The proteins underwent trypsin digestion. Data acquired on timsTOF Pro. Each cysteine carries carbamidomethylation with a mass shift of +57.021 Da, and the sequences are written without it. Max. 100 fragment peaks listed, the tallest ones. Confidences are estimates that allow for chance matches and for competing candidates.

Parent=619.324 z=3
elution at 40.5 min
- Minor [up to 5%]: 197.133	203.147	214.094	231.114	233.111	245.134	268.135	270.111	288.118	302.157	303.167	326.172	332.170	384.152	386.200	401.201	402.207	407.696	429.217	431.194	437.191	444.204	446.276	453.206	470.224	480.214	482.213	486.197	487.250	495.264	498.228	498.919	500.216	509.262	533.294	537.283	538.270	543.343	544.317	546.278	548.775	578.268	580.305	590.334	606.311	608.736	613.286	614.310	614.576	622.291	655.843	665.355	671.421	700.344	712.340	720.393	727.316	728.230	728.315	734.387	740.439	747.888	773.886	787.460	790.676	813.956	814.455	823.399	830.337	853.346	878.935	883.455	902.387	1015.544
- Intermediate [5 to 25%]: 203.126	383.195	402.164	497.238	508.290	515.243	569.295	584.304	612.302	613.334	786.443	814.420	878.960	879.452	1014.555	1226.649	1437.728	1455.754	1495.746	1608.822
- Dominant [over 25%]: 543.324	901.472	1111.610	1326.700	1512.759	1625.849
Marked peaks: y4 = 446.276, y5 = 543.324, y6 = 671.421, y7 = 786.443, y8 = 901.472, y9 = 1014.555, y10 = 1111.610, y11++ = 613.334, y12 = 1326.700, y13 = 1455.754, y14 = 1512.759, y15 = 1625.849, y16++ = 878.960, b2 = 231.114, y8-H2O = 883.455, y13-H2O = 1437.728, y14-NH3 = 1495.746, y14-H2O++ = 747.888, y15-NH3 = 1608.822, b7-NH3 = 728.315, internal-GET-H2O = 270.111, internal-GET = 288.118, internal-PID = 326.172, internal-LGET = 401.201, internal-GETN = 402.164, internal-MLGE = 431.194, internal-PIDS(fo)K = 569.295
Peptide candidates:
* VMLGETNPIDS(fo)KPGTIR - 90%
Elemental formula: C79H134N22O27S
Calculated mass: 1854.9509 Da
Matched intensity: 65%
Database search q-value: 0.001